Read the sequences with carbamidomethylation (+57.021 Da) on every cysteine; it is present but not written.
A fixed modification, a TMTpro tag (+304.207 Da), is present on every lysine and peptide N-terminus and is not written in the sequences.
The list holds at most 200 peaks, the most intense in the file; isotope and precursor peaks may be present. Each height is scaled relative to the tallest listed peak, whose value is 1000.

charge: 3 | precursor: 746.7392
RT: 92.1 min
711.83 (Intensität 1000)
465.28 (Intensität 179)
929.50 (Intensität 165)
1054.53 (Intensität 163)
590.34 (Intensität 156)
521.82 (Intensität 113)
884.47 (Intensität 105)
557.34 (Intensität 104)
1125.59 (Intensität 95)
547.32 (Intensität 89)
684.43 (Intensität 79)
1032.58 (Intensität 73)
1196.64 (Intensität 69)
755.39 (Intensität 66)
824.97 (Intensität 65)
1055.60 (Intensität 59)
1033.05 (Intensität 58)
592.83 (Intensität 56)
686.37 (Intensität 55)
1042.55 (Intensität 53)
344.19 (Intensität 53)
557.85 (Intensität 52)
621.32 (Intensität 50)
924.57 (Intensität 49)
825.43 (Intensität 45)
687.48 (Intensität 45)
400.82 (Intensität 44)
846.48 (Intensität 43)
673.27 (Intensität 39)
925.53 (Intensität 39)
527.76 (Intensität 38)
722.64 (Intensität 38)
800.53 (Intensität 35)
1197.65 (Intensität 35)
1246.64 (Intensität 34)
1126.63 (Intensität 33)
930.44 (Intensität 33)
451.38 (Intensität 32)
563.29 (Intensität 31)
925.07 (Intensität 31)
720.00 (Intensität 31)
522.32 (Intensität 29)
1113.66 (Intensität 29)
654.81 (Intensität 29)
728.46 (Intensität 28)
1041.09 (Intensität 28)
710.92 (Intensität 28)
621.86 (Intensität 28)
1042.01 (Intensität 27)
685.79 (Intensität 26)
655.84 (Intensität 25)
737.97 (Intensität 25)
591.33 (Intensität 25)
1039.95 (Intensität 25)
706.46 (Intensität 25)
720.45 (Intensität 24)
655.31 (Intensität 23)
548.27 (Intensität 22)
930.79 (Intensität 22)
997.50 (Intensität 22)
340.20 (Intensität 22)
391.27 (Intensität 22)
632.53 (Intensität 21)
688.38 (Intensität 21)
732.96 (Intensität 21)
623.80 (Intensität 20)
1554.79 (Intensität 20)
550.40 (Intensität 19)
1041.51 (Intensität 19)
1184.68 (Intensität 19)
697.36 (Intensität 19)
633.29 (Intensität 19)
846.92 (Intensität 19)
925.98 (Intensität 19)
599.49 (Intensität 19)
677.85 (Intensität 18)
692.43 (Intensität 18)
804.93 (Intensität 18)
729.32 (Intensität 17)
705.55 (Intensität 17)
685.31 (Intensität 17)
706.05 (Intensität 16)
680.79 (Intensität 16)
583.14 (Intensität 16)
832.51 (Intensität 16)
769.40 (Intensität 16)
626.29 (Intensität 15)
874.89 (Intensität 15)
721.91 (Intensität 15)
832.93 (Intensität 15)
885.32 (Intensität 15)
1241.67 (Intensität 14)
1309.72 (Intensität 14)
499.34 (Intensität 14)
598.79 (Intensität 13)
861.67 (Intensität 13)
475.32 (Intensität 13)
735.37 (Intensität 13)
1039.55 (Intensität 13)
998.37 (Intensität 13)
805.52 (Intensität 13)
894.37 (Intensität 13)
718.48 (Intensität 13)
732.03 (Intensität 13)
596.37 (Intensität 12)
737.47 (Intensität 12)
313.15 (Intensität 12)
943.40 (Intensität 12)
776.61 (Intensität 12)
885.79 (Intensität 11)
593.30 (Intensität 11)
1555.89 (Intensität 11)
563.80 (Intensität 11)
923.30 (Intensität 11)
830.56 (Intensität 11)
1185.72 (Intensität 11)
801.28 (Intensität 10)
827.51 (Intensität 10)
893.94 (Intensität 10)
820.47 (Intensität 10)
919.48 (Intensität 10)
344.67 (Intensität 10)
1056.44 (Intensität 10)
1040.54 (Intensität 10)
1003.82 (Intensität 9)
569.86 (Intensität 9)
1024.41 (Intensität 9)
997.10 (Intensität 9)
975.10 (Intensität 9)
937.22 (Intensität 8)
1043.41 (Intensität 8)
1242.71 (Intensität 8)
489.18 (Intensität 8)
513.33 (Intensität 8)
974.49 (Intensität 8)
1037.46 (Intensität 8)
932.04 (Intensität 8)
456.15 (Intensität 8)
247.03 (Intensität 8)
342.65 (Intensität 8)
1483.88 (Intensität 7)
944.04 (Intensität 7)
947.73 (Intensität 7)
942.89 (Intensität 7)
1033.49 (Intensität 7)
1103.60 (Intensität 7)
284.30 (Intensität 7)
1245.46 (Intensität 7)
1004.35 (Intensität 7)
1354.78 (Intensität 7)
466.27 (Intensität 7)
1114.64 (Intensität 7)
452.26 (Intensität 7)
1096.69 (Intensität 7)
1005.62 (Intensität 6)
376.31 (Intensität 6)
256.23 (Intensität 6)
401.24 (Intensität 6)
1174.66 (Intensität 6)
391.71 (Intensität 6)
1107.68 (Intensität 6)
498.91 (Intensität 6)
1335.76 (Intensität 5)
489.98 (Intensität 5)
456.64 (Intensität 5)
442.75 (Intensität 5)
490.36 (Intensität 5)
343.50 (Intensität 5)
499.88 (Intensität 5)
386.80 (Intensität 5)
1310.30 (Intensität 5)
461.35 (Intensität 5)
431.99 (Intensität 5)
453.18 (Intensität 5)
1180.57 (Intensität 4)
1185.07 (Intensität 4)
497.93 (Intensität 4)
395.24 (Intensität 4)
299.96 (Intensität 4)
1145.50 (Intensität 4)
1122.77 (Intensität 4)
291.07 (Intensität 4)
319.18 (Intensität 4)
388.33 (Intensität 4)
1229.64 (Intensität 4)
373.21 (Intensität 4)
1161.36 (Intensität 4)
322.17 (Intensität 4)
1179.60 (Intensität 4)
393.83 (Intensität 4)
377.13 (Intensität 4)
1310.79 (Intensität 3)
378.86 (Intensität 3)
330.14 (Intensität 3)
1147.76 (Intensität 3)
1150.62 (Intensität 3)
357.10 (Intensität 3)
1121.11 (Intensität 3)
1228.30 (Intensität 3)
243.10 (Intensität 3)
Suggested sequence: AVDPLEIAAGLEAHGVTDR
Conf.: 99%
Precursor mass error: -0.8 ppm | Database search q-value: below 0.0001 | Precursor neutral mass: 2237.196 Da
Assignments: y3 at 391.27; b6^2 at 465.28; b7^2 at 521.82; y10^2 at 527.76; y5 at 547.32; y5+i at 548.27; b8^2 at 557.34; y11^2 at 563.29; b3 at 590.34; b3+i at 591.33; b9^2 at 592.83; y13^2 at 655.31; y6 at 684.43; y6+i at 685.31; y14-18^2 at 710.92; y14-17^2 at 711.83; y14^2 at 720.00; y7 at 755.39; b5 at 800.53; y16^2 at 824.97; b14^2 at 846.48; y8 at 884.47; y8+i at 885.32; b16^2 at 924.57; b6 at 929.50; b6+i at 930.44; y9 at 997.50; y9+i at 998.37; b18^2 at 1032.58; b7 at 1042.55; b7+i at 1043.41; y10 at 1054.53; y10+i at 1055.60; b8 at 1113.66; b8+i at 1114.64; y11 at 1125.59; y11+i at 1126.63; y12 at 1196.64; y12+i at 1197.65

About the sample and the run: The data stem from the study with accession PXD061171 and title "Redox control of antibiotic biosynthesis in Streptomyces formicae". Species of origin: Streptomyces formicae. Experimental condition: material: whole-cell biomass; medium: SFM agar; time: 5 days growth. Digestion was done with trypsin. Instrument = Orbitrap Eclipse; fragmentation = CID. MS2 resolution: low (0.5 m/z tolerance).